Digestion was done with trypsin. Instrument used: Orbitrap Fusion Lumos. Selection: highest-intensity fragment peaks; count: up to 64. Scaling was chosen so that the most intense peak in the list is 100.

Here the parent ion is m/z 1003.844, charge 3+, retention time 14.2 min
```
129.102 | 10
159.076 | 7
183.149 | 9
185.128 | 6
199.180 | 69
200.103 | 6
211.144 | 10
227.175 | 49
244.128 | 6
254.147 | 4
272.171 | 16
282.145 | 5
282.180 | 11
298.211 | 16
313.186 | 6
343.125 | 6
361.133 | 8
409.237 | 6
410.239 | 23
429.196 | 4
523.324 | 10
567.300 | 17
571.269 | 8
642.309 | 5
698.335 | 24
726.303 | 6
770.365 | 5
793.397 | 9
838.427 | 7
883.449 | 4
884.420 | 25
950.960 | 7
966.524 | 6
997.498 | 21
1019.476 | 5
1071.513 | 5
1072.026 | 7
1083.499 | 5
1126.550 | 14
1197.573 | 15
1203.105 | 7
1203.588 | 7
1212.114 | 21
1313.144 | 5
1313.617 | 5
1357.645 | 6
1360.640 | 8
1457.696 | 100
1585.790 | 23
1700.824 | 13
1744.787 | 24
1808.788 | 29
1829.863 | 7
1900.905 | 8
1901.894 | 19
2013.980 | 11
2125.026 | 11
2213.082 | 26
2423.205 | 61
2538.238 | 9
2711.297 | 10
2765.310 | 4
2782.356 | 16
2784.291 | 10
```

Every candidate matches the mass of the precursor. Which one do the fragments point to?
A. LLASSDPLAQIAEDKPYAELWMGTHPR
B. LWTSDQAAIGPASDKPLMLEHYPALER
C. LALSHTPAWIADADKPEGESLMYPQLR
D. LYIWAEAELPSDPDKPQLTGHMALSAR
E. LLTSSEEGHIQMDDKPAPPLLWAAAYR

Answer: A

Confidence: 99%
Ion assignments: 159.076: int(AS), 183.149: int(PL-CO), 185.128: int(LA), 199.180: a2, 200.103: int(AQ), 211.144: int(PL), 227.175: b2, 244.128: int(DK), 272.171: y2, 282.180: int(PLA), 298.211: b3, 313.186: int(LAQ), 361.133: int(ASSD), 409.237: y3, 410.239: int(PLAQ), 429.196: int(IAED), 523.324: int(PLAQI), 567.300: y5, 698.335: y6, 793.397: y13++, 884.420: y7, 950.960: y16++, 997.498: y8, 1071.513: y18++, 1126.550: y9, 1197.573: y10, 1203.105: y21-H2O++, 1203.588: y21-NH3++, 1212.114: y21++, 1313.144: y23++, 1360.640: y11, 1457.696: y12, 1585.790: y13, 1700.824: y14, 1829.863: y15, 1900.905: y16, 2013.980: y17, 2125.026: y18-NH3, 2213.082: y19, 2423.205: y21, 2538.238: y22, 2765.310: y25-H2O